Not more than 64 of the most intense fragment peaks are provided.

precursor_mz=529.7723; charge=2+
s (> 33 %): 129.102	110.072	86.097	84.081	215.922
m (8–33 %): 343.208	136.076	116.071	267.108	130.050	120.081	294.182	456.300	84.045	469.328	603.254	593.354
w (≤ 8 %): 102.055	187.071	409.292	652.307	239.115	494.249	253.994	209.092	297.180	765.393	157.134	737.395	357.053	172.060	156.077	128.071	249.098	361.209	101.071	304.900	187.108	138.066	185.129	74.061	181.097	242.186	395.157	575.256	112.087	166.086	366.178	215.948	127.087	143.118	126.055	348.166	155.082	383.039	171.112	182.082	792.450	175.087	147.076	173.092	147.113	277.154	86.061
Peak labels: 343.208 = y3 +PRA, 456.300 = y4 +L, 593.354 = y5 +H, 297.180 = y5++, 361.209 = y7++ +GA, 209.092 = b2 +[-17.0265]-QP, 395.157 = b4 +EG, 603.254 = b6 +AH, 84.045 = a1, 181.097 = a2, 575.256 = a6, 86.097 = imm L/I, 101.071 = imm Q, 102.055 = imm E, 110.072 = imm H, 112.087 = imm R-NH3
Match: [-17.0265]-QPEGAHLPRA
Probability: 99%
Elemental formula: C46H71N15O14
Calculated mass: 1057.5305 Da
Share of listed intensity explained: 32%
Cleavages seen: 6 of 9
Precursor neutral mass: 1057.530 Da
Stretches of unproven order: Q1-P2, P8-A10

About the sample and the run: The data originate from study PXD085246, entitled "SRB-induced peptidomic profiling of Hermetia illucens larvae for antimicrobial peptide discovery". Organism(s): Hermetia illucens. These are peptides measured without any protease digest. MS/MS on Q Exactive HF-X, fragmentation by HCD.